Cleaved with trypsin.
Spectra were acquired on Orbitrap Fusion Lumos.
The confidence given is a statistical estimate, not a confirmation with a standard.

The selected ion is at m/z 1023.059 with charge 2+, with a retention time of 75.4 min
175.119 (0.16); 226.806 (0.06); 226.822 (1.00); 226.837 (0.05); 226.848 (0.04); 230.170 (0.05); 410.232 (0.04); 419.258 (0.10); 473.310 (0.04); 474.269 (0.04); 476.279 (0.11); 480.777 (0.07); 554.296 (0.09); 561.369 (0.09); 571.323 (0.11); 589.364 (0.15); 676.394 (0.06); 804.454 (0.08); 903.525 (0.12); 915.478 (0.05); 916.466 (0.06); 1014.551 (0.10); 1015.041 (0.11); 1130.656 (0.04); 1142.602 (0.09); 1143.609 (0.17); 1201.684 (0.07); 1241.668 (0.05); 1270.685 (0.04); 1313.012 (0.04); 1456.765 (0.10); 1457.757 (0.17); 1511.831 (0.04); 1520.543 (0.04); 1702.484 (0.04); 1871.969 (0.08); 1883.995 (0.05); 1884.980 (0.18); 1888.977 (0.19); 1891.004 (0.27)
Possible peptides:
* [+304.2071]-NGISQVGAVASWPIADR | near certain
Modified residues: a TMTpro tag on the N-terminus
Chemical formula: C84[13C]7H146N24[15N]2O27
Theoretical neutral mass: 2044.1026 Da
Share of listed intensity explained: 40%
Bond coverage: 12 of 16
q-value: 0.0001
Measured neutral mass: 2044.103 Da
Assignments:
* 175.119 = y1
* 419.258 = b1
* 474.269 = y4
* 476.279 = b2
* 554.296 = y5-NH3
* 561.369 = a3
* 571.323 = y5
* 589.364 = b3
* 676.394 = b4
* 804.454 = b5
* 903.525 = b6
* 915.478 = y8
* 1014.551 = y9
* 1130.656 = b9
* 1142.602 = y11
* 1201.684 = b10
* 1241.668 = y12
* 1456.765 = y14
* 1457.757 = b12-NH3